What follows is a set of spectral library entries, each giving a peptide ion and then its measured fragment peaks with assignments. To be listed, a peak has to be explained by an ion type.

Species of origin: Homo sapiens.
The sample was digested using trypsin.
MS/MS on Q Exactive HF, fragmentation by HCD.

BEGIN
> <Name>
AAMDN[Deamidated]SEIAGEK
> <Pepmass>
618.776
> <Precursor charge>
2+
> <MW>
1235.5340
102.0551 = 44 "immonium E"
104.0532 = 100 "immonium M"
115.0867 = 51 "a2"
129.1022 = 57 "y1-H2O"
130.0868 = 14 "y1-NH3"
143.0813 = 47 "b2"
147.1131 = 49 "y1"
258.1438 = 17 "y2-H2O"
333.1772 = 28 "y3"
404.2129 = 36 "y4"
733.3802 = 42 "y7"
830.3896 = 14 "y8-H2O"
848.3950 = 48 "y8"
963.4247 = 93 "y9"
1094.4624 = 35 "y10"
END
P(correct): 99%

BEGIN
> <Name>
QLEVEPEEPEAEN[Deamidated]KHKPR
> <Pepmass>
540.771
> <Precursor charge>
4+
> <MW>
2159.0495
101.0713 = 18 "a1"
102.0554 = 47 "immonium E"
110.0714 = 24 "immonium H"
175.1198 = 22 "y1"
199.1077 = 27 "internal EP-CO"
201.1236 = 10 "internal EV-CO"
214.1552 = 8 "a2"
225.1242 = 10 "b2-NH3"
227.1025 = 41 "internal EP"
229.1188 = 13 "internal EV"
242.1499 = 10 "b2"
269.1663 = 10 "y4 2+"
272.1714 = 100 "y2"
333.2159 = 10 "y5 2+"
338.1353 = 9 "internal EPE-H2O"
353.1822 = 12 "b3-H2O"
354.1668 = 15 "b3-NH3"
356.1447 = 25 "internal EPE"
371.1906 = 13 "b3"
400.2682 = 12 "y3"
402.8786 = 39 "y10 3+"
452.2511 = 13 "b4-H2O"
453.2388 = 9 "b4-NH3"
470.2622 = 9 "b4"
490.7690 = 24 "y8 2+"
521.2540 = 15 "y13 3+"
537.3273 = 21 "y4"
555.2923 = 18 "y9 2+"
581.2925 = 25 "b5-H2O"
599.3034 = 28 "b5"
603.8153 = 93 "y10 2+"
659.3367 = 15 "y11-H2O 2+"
659.8291 = 8 "y11-NH3 2+"
665.4209 = 8 "y5"
668.3400 = 8 "y11 2+"
980.5281 = 11 "y8"
END
P(correct): 95%

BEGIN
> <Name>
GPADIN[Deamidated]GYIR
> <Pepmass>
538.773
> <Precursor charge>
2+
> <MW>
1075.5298
127.0866 = 51 "a2"
136.0757 = 100 "immonium Y"
155.0813 = 57 "b2"
175.1189 = 46 "y1"
226.1190 = 23 "b3"
284.1244 = 15 "internal PAD"
341.1454 = 33 "b4"
508.2879 = 35 "y4"
623.3147 = 68 "y5"
736.3990 = 38 "y6"
851.4235 = 29 "y7"
922.4651 = 34 "y8"
END
P(correct): 99%